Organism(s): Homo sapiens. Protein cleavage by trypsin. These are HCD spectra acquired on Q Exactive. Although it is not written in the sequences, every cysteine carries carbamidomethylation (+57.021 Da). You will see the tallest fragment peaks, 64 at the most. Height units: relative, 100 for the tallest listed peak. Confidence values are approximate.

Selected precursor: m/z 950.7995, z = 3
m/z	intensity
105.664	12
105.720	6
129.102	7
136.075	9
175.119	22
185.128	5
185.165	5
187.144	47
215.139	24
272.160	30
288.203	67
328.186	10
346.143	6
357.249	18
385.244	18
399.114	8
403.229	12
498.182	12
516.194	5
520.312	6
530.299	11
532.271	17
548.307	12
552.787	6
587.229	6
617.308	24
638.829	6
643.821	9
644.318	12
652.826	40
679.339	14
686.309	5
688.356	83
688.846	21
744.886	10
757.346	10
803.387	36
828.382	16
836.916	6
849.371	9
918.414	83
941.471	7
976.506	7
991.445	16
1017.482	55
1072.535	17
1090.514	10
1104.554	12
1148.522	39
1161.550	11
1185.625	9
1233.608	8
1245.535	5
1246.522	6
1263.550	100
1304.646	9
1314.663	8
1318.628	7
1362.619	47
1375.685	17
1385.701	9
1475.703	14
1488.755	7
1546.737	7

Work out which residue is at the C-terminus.
R (arginine).

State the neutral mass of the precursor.
2849.377 Da, obtained as 3 × (m/z − 1.00728).

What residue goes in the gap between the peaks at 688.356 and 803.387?
The interval measures 115.031 and matches aspartate (D), residue mass 115.027.

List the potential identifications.
TLGLYGKDQQEAALVDMVN(+0.98)DGVEDLR [very strong]

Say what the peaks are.
1263.550 is y11 | 688.356 is y6 | 918.414 is y8 | 288.203 is y2 | 1017.482 is y9 | 187.144 is a2 | 1362.619 is y12 | 652.826 is b12(2+) | 1148.522 is y10 | 803.387 is y7 | 272.160 is b3 | 617.308 is b11(2+) | 215.139 is b2 | 175.119 is y1 | 385.244 is b4 | 357.249 is a4 | 532.271 is y4 | 1375.685 is b13 | 1475.703 is y13 | 679.339 is b13-H2O(2+) | 403.229 is y3 | 548.307 is b5 | 644.318 is b12-NH3(2+) | 530.299 is b5-H2O | 328.186 is int LVD | 744.886 is b14(2+) | 136.075 is imm. Y | 643.821 is b12-H2O(2+) | 1304.646 is b12 | 1233.608 is b11 | 1318.628 is y24(2+) | 976.506 is b9 | 1488.755 is b14 | 1546.737 is y14 | 346.143 is int VDM | 520.312 is a5 | 1246.522 is y11-NH3 | 552.787 is b10(2+) | 1245.535 is y11-H2O | 185.128 is int AL

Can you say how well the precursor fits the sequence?
The calculated m/z equals 950.7990; accordingly, the error equals +0.5 ppm.

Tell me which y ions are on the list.
y1, y2, y3, y4, y6, y7, y8, y9, y10, y11, y12, y13, y14 and y24.